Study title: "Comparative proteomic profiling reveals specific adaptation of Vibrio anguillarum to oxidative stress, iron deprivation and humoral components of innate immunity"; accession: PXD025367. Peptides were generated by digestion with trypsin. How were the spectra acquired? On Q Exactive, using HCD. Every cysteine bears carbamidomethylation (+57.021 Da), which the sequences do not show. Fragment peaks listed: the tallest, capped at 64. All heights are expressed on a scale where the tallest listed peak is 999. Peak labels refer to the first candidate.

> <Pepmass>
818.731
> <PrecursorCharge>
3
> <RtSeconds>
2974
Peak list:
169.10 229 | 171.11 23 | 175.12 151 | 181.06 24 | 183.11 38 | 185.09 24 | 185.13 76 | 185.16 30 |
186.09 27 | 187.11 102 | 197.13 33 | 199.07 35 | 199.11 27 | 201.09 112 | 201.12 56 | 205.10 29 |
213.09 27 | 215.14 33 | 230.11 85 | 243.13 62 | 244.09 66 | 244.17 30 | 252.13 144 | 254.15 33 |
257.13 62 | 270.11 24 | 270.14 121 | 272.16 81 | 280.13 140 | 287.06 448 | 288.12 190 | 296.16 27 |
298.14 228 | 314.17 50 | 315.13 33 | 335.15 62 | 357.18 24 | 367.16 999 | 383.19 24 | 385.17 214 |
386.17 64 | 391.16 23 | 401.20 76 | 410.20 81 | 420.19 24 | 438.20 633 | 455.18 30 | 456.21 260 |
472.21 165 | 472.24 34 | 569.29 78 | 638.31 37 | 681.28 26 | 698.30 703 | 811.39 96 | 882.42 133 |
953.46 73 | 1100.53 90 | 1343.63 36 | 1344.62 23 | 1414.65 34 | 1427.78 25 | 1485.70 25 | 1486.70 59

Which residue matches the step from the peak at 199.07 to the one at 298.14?
Between the peaks lies a gap of 99.07, matching valine (V), for which the residue mass is 99.07.

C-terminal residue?
The residue is arginine (R).

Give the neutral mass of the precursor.
First m/z − 1.00728, then × 3: 2453.171 Da.

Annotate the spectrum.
{"169.10": "int SV-H2O", "175.12": "y1", "181.06": "b2-H2O", "183.11": "int LS-H2O", "185.13": "int AL", "186.09": "int AN", "187.11": "int SV", "199.07": "b2", "201.09": "int AE", "201.12": "int LS", "215.14": "int EI-CO", "243.13": "int EI", "244.09": "int NE", "254.15": "int SAL-H2O", "257.13": "int AAN", "270.11": "int SAE-H2O", "270.14": "a3", "272.16": "int SAL", "280.13": "b3-H2O", "288.12": "int SAE", "296.16": "int AEI-H2O", "298.14": "b3", "314.17": "int AEI", "315.13": "int ANE", "335.15": "y2", "357.18": "a4", "367.16": "b4-H2O", "385.17": "b4", "386.17": "int AANE", "391.16": "int NEF", "401.20": "int LSAE", "438.20": "b5-H2O", "455.18": "y3-NH3", "456.21": "b5", "472.21": "y3", "569.29": "b6", "638.31": "b7-H2O", "681.28": "y5-NH3", "698.30": "y5", "811.39": "y6", "882.42": "y7", "953.46": "y8", "1100.53": "y9", "1343.63": "y11", "1414.65": "y12", "1485.70": "y13"}

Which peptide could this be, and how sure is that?
1) (pyro)-QSVSALSAEIAANEFAAIPEHCR (99%)

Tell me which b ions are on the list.
b2, b3, b4, b5 and b6.

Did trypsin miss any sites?
Zero.

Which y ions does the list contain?
y1, y2, y3, y5, y6, y7, y8, y9, y11, y12 and y13.

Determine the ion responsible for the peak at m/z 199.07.
The signal at m/z 199.07 corresponds to b2, namely the first 2 residues (QS), charge 1+.